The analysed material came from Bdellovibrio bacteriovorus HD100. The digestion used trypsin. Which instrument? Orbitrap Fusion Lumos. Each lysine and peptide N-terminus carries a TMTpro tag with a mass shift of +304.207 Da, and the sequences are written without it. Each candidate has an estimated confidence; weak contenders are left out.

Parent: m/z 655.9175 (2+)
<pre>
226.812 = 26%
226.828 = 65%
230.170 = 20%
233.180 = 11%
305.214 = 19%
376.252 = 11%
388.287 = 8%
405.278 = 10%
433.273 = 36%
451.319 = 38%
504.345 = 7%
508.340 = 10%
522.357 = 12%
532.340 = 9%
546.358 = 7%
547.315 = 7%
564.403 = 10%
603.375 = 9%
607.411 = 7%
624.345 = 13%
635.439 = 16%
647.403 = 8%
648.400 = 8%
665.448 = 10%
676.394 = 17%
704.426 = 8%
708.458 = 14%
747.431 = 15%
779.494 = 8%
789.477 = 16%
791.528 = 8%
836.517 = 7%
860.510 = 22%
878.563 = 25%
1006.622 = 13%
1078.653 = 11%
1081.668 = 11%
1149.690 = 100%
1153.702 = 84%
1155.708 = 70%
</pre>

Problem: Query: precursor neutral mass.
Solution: Evaluating 2 × (m/z − 1.00728) gives 1309.820 Da.

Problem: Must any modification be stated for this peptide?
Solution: No modifications to list.

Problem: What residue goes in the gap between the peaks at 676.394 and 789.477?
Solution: Between the peaks lies a gap of 113.083, matching leucine or isoleucine (L/I), for which the residue mass is 113.084.

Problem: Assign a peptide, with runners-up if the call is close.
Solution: QSGVLAK (0.85)

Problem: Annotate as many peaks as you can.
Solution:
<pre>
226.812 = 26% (?)
226.828 = 65% (?)
230.170 = 20% (?)
233.180 = 11% (?)
305.214 = 19% (whole tag)
376.252 = 11% (?)
388.287 = 8% (?)
405.278 = 10% (a1)
433.273 = 36% (b1)
451.319 = 38% (y1)
504.345 = 7% (y2-H2O)
508.340 = 10% (?)
522.357 = 12% (y2)
532.340 = 9% (?)
546.358 = 7% (?)
547.315 = 7% (?)
564.403 = 10% (?)
603.375 = 9% (?)
607.411 = 7% (?)
624.345 = 13% (?)
635.439 = 16% (y3)
647.403 = 8% (precursor-NH3++)
648.400 = 8% (a4)
665.448 = 10% (?)
676.394 = 17% (b4)
704.426 = 8% (?)
708.458 = 14% (?)
747.431 = 15% (?)
779.494 = 8% (?)
789.477 = 16% (b5)
791.528 = 8% (y5)
836.517 = 7% (?)
860.510 = 22% (b6)
878.563 = 25% (y6)
1006.622 = 13% (?)
1078.653 = 11% (?)
1081.668 = 11% (?)
1149.690 = 100% (?)
1153.702 = 84% (?)
1155.708 = 70% (?)
</pre>